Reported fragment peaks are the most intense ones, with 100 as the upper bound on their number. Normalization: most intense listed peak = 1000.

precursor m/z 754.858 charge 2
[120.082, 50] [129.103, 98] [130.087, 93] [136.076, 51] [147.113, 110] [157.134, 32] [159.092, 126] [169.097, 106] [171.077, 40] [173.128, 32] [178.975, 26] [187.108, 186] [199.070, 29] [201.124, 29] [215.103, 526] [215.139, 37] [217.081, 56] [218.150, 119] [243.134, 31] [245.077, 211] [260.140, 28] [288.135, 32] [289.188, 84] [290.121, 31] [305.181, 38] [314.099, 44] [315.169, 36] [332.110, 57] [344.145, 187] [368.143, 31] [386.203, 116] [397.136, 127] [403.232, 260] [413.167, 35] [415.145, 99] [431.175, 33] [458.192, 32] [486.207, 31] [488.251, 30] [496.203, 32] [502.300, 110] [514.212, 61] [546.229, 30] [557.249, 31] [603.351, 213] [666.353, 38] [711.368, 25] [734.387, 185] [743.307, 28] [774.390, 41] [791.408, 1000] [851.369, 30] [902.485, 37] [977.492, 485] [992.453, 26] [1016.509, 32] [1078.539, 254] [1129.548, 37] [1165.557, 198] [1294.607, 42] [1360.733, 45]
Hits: {"VDESTWGMTVNAAK": 0.99}
PTMs: none | Elemental formula: C64H101N17O23S | Cleavages seen: 12 of 13 | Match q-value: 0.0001 | From protein: Nuclear movement protein nudC (BJF96_g841, A0A2J8EES7) | Location: 81-94 | Neutral mass: 1507.701 Da | Order not shown by the fragments: V1-D2
Explained peaks: 147.11 is y1 | 218.15 is y2 | 289.19 is y3 | 403.23 is y4 | 502.30 is y5 | 603.35 is y6 | 734.39 is y7 | 791.41 is y8 | 977.49 is y9 | 1078.54 is y10 | 1165.56 is y11 | 1294.61 is y12 | 215.10 is b2 | 344.15 is b3 | 431.18 is b4 | 129.10 is y1-H2O | 130.09 is y1-NH3 | 201.12 is y2-NH3 | 386.20 is y4-NH3 | 774.39 is y8-NH3 | 413.17 is b4-H2O | 514.21 is b5-H2O | 187.11 is a2 | 199.07 is int(ES-H2O) | 217.08 is int(ES) | 245.08 is int(DE) | 260.14 is int(TW-CO) | 288.14 is int(TW) | 314.10 is int(DES-H2O) | 315.17 is int(TVN) | 332.11 is int(DES) | 159.09 is imm(W)

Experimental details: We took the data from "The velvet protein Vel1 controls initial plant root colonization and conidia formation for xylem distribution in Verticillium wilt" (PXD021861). Species of origin: Verticillium dahliae JR2. Sample conditions: strain: JR2; material: mycelium; medium: potato dextrose medium; time: 72 h growth; extract: GFP-Trap affinity pull-down. Digest: trypsin. The experiment used Q Exactive HF as its mass spectrometer. Fragment peaks have been charge-reduced to 1+ wherever their charge could be determined.